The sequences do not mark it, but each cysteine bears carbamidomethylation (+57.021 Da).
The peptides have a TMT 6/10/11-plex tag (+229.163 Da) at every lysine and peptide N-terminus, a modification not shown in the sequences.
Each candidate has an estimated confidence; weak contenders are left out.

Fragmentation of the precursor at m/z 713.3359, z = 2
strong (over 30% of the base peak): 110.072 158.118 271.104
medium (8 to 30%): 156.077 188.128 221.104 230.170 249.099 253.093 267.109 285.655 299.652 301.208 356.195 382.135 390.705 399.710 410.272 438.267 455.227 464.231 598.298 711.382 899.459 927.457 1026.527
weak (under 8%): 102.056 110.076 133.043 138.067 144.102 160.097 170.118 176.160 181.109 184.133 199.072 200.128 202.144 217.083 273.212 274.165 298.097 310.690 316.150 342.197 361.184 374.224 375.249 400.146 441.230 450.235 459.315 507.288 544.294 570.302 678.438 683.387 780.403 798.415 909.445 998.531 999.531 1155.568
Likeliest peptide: AHCLSEVEHD 99%
Molecular formula: C56[13C]4H93N16[15N]O21S
Monoisotopic mass: 1424.6557 Da
Precursor mass error: +1.1 ppm
Cleavages seen: 8 of 9
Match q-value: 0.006
Source protein: Albumin (Alb, P07724)
Position in protein: 311-320
Peptide ends: one end was not made by the enzyme
Stretches of unproven order: H9-D10
Assigned peaks:
102.056: immonium E
110.072: immonium H
133.043: immonium C(cam)
199.072: internal-SE-H2O
217.083: internal-SE
230.170: tag ion
249.099: internal-EH-H2O
253.093: y2-H2O
267.109: internal-EH
271.104: y2
273.212: a1
298.097: internal-HC
301.208: b1
316.150: internal-SEV
382.135: y3-H2O
390.705: b5-H2O 2+
399.710: b5 2+
400.146: y3
410.272: a2
438.267: b2
455.227: b6-H2O 2+
464.231: b6 2+
570.302: a3
598.298: b3
683.387: a4
711.382: b4
780.403: b5-H2O
798.415: b5
899.459: a6
909.445: b6-H2O
927.457: b6
998.531: a7
999.531: a7 iso1
1026.527: b7
1155.568: b8

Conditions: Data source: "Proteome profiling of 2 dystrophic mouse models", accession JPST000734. Origin (species): Mus musculus. Sample details: strain: C57BL/6 background; material: tibialis anterior muscle; health: mixed: healthy and Duchenne muscular dystrophy models; time: 16 weeks of age; multiplexed genotypes: wild type, mdx, mdx52 (3 mice each); fraction: IEF fraction 71. The protein sample was treated with trypsin for digestion. Spectra were acquired by HCD fragmentation; the instrument was Q Exactive.